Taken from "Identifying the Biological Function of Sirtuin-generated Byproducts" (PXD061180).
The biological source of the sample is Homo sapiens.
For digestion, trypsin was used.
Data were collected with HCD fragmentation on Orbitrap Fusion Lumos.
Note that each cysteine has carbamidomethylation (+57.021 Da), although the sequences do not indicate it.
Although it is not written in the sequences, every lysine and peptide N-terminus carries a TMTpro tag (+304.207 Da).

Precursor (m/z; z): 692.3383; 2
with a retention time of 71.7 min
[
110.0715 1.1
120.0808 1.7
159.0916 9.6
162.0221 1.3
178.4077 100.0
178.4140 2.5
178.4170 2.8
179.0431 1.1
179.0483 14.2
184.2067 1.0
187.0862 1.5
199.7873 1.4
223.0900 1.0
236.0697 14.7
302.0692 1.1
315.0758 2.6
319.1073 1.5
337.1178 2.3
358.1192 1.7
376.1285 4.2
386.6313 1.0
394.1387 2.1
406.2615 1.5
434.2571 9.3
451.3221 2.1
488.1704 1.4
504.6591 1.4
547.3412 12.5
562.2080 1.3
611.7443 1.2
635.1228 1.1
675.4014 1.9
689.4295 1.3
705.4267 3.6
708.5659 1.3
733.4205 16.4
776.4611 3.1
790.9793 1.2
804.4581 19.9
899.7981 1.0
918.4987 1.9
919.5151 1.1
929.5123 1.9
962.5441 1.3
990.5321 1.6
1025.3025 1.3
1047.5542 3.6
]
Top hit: EIWAWGTGC, 99%
PTMs: only the fixed ones
Elemental formula: C57[13C]7H91N13[15N]2O17S
Calculated monoisotopic mass: 1382.6614 Da
Bond coverage: 8 of 8
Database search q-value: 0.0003
Organism: Homo sapiens
Observed mass: 1382.662 Da
Termini: one end was not made by the enzyme
Order not fixed by the main ion series: none
Marked peaks: 179.0483 y1 +C | 236.0697 y2 +G | 337.1178 y3 +T | 394.1387 y4 +G | 434.2571 b1 +E | 547.3412 b2 +I | 733.4205 b3 +W | 804.4581 b4 +A | 990.5321 b5 +W | 1047.5542 b6 +G | 319.1073 y3-H2O | 376.1285 y4-H2O | 562.2080 y5-H2O | 406.2615 a1 | 705.4267 a3 | 776.4611 a4 | 962.5441 a5 | 159.0916 W immonium